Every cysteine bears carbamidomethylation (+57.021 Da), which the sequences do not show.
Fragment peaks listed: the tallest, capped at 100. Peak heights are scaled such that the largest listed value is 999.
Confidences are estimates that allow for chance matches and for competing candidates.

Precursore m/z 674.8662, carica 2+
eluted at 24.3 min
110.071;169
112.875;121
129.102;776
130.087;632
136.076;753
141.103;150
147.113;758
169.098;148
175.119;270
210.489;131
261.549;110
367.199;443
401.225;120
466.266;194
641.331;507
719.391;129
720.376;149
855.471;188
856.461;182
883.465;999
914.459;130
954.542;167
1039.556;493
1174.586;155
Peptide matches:
  RVQAGEIEVGYK 90%
PTMs: none
Explained intensity: 73%
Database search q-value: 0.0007
Protein's organism: Phaeodactylum tricornutum
Precursor neutral mass: 1347.718 Da
Order not fixed by the main ion series: R1-E6, I7-E8
Fragment assignments:
  129.102 y1-H2O+
  130.087 y1-NH3+
  136.076 imm. Y
  147.113 y1+
  367.199 y3+
  466.266 y4+
  641.331 b6+
  855.471 a8+
  883.465 b8+
  1039.556 b10+

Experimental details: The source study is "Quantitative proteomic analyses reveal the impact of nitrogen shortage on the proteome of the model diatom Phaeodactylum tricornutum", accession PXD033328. Species of origin: Phaeodactylum tricornutum. The study provides a reference proteome of the model diatom Phaeodactylum tricornutum under nitrogen shortage. Cells were grown for 7 days in triplicate flasks in nitrogen-rich (10N10P) or nitrate-free (00N10P) artificial seawater medium, and proteomes were compared by label-free quantitative proteomics. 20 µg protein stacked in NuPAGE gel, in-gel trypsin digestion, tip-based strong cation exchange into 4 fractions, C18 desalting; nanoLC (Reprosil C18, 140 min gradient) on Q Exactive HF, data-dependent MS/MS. Sample details: strain: Pt1 CCMP2561; material: cells; time: 7 days. Enzyme: trypsin. Which instrument and fragmentation? Q Exactive HF and HCD.